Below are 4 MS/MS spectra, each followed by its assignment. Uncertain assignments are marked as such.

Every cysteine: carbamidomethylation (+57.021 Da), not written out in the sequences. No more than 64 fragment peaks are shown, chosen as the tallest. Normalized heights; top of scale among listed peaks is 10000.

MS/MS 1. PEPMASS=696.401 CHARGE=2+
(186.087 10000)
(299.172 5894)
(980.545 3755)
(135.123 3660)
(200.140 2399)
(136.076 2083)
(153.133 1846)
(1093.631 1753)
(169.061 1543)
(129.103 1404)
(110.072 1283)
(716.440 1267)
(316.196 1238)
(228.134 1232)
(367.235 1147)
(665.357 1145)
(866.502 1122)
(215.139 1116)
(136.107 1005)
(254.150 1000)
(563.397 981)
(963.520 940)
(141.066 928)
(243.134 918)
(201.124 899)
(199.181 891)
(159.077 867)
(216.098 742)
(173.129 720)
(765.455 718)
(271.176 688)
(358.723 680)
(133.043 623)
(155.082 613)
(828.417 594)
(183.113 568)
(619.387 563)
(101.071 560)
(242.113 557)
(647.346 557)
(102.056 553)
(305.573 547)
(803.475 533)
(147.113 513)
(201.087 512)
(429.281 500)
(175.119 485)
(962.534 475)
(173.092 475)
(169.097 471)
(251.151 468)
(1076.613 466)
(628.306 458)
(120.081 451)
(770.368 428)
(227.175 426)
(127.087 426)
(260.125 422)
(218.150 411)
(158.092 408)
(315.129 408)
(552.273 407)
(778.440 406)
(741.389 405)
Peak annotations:
* 153.133 = y_1 +K(+6)
* 316.196 = y_2 +Y
* 429.281 = y_3 +L
* 563.397 = y_4 +K(+6)
* 765.455 = y_6 +SD
* 866.502 = y_7 +T
* 980.545 = y_8 +N
* 1093.631 = y_9 +I
* 186.087 = b_2 +AN
* 299.172 = b_3 +L
* 963.520 = b_9
* 1076.613 = b_10 +L
* 135.123 = y_1-H2O
* 136.107 = y_1-NH3
* 962.534 = y_8-H2O
* 169.061 = b_2-NH3
* 158.092 = a_2
* 271.176 = a_3
* 199.181 = internal LI-CO
* 200.140 = internal NL-CO
* 216.098 = internal NT
* 227.175 = internal LI
* 228.134 = internal NL
* 136.076 = immonium Y
Possible peptides:
- ANLINTSDK(+6)LYK(+6) (confident, 99%)
Monoisotopic mass: 1390.7859 Da | Matched intensity: 63% | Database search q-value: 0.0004 | Protein match: Nebulin (Neb, A0A571BF58) | Order not shown by the fragments: A1-N2, S7-D8

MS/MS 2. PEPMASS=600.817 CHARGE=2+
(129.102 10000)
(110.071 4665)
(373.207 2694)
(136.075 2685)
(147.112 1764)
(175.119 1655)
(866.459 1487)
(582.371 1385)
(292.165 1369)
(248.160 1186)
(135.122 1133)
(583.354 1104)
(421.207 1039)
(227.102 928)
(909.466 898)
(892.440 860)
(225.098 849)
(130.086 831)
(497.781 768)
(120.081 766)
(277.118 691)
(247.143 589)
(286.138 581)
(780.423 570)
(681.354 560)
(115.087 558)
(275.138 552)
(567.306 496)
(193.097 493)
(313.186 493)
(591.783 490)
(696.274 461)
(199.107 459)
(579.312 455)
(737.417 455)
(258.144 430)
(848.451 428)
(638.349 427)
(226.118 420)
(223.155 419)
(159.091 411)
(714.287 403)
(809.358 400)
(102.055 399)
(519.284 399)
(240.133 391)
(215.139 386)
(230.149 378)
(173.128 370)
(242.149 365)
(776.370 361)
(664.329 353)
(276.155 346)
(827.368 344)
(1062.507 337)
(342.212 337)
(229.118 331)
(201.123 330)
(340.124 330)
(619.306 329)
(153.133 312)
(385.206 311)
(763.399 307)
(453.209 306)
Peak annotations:
* 147.112 = y_1 +K
* 248.160 = y_2 +T
* 681.354 = y_5 +FER(cit)
* 780.423 = y_6 +V
* 909.466 = y_7 +E
* 519.284 = y_8(2+) +K
* 292.165 = b_2 +YK
* 421.207 = b_3 +E
* 129.102 = y_1-H2O
* 130.086 = y_1-NH3
* 230.149 = y_2-H2O
* 664.329 = y_5-NH3
* 763.399 = y_6-NH3
* 892.440 = y_7-NH3
* 275.138 = b_2-NH3
* 102.055 = immonium E
* 120.081 = immonium F
* 136.075 = immonium Y
Possible peptides:
- YKEVFER(cit)TK (likely, 80%)
- other (unlikely, 20%)

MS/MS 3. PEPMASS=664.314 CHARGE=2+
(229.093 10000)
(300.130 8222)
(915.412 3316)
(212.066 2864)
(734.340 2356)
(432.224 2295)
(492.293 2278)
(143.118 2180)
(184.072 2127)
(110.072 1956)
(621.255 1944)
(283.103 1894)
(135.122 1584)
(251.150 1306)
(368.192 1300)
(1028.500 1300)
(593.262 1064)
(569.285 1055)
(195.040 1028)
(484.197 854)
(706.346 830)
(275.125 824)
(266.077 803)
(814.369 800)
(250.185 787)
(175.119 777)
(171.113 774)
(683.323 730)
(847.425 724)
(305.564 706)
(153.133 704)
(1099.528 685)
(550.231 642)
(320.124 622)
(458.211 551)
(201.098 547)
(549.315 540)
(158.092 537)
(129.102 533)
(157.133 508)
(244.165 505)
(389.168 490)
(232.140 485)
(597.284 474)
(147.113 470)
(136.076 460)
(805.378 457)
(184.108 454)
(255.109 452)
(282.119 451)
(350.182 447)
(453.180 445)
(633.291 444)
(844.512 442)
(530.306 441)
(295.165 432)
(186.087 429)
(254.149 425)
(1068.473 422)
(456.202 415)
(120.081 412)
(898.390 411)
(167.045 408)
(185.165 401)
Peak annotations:
* 295.165 = y_2 +LY
* 432.224 = y_3 +H
* 569.285 = y_4 +H
* 683.323 = y_5 +N
* 814.369 = y_6 +M
* 915.412 = y_7 +T
* 458.211 = y_7(2+)
* 1028.500 = y_8 +I
* 1099.528 = y_9 +A
* 229.093 = b_2 +NN
* 300.130 = b_3 +A
* 898.390 = y_7-NH3
* 212.066 = b_2-NH3
* 282.119 = b_3-H2O
* 283.103 = b_3-NH3
* 201.098 = a_2
* 158.092 = internal NA-CO
* 186.087 = internal NA
* 251.150 = internal HL
* 275.125 = internal HH
* 389.168 = internal NHH
* 484.197 = internal TMNH
* 110.072 = immonium H
* 136.076 = immonium Y
Possible peptides:
- NNAITMNHHLY (confident, 99%)
Monoisotopic mass: 1326.6139 Da | Matched intensity: 56% | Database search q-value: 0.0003 | Protein match: Nebulin (Neb, A0A571BF58) | Cleavage: one end was not made by the enzyme | Order not shown by the fragments: L10-Y11

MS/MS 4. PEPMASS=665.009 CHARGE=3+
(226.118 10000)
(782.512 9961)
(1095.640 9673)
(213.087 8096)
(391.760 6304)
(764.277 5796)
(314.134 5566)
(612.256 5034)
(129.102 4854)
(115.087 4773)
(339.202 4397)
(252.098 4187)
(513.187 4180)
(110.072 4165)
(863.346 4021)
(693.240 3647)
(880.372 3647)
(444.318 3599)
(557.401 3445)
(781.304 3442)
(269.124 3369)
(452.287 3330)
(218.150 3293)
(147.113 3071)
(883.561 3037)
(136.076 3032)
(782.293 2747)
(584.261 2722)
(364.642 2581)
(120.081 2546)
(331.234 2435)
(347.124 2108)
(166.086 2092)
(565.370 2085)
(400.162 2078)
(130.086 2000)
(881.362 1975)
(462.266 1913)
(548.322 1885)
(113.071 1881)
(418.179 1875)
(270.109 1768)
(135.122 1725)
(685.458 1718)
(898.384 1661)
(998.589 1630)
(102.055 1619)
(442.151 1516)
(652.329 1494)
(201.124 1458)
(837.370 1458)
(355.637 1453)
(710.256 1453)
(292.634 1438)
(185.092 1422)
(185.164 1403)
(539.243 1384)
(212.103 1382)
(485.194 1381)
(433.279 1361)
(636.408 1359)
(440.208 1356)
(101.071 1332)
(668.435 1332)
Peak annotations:
* 147.113 = y_1 +K
* 218.150 = y_2 +A
* 331.234 = y_3 +L
* 444.318 = y_4 +L
* 557.401 = y_5 +I
* 685.458 = y_6 +Q
* 782.512 = y_7 +P
* 391.760 = y_7(2+)
* 883.561 = y_8 +T
* 998.589 = y_9 +D
* 1095.640 = y_10 +P
* 548.322 = y_10(2+)
* 364.642 = b_6(2+)
* 400.162 = b_7(2+) +A
* 898.384 = b_8 +V
* 129.102 = y_1-H2O
* 130.086 = y_1-NH3
* 201.124 = y_2-NH3
* 668.435 = y_6-NH3
* 433.279 = y_8-H2O(2+)
* 269.124 = b_2-H2O
* 270.109 = b_2-NH3
* 355.637 = b_6-H2O(2+)
* 781.304 = b_7-H2O
* 782.293 = b_7-NH3
* 880.372 = b_8-H2O
* 881.362 = b_8-NH3
* 102.055 = a_1
* 185.092 = internal PD-CO
* 213.087 = internal PD
* 226.118 = internal PQ
* 314.134 = internal PDT
* 339.202 = internal PQI
* 442.151 = internal GSCH
* 452.287 = internal PQIL
* 539.243 = internal PDTPQ
* 565.370 = internal PQILL
* 636.408 = internal PQILLA
* 652.329 = internal PDTPQI
* 101.071 = immonium Q
* 110.072 = immonium H
Possible peptides:
- ER(cit)GSCHAVPDTPQILLAK (probable, 90%)
Monoisotopic mass: 1992.0099 Da | Matched intensity: 69% | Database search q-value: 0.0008 | Protein match: Nebulin (Neb, A0A571BF58) | Order not shown by the fragments: E1-H6

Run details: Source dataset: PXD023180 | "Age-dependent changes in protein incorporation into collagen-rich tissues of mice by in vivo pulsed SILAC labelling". Sample species: Mus musculus. Digestion enzyme: trypsin. Dissociation method: HCD.